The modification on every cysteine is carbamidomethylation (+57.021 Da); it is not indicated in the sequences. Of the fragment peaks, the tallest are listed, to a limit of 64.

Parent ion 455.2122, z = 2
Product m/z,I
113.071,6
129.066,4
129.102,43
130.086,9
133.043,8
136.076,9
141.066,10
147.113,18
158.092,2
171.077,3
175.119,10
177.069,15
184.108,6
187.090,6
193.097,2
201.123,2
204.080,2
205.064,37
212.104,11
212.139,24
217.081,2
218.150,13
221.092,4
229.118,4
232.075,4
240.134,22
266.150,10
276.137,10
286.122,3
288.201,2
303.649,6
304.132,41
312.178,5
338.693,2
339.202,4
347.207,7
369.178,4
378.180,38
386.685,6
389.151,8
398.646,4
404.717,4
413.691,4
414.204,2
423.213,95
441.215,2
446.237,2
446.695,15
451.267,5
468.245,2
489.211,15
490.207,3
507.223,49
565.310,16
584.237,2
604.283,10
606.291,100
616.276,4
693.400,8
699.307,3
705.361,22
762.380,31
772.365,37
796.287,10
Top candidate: M[Oxidation]GVVECAK - 99%
Molecular formula: C36H64N10O13S2 | Monoisotopic mass: 908.4096 Da | Error: +0.3 ppm | Explained intensity: 72% | Backbone bonds with an ion: 7 of 7 | Protein's organism: Mus musculus | Residues whose order the peaks leave open: none
Explained peaks: y1-18 129.102; y1-17 130.086; imm(C(cam)) 133.043; b2-64 141.066; y1 147.113; a2 177.069; y2-17 201.123; CA-28 internal 204.080; b2 205.064; y2 218.150; VE internal 229.118; CA internal 232.075; b3-64 240.134; a3 276.137; b3-18 286.122; y5(2+) 303.649; b3 304.132; b4-64 339.202; y3 378.180; VEC internal 389.151; precursor-64(2+) 423.213; precursor-17(2+) 446.695; b5-64 468.245; y4-18 489.211; y4 507.223; y5 606.291; y6 705.361; y7 762.380

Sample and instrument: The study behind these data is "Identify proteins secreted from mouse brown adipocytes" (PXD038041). The material is from Mus musculus. The sample: strain: immortalized brown preadipocytes; material: conditioned medium of differentiated brown adipocytes; medium: serum-free medium, 24 h; extract: 3-kDa concentrated secreted proteins, in-gel tryptic digest. Protein digestion was performed with trypsin. MS/MS acquired on Q Exactive.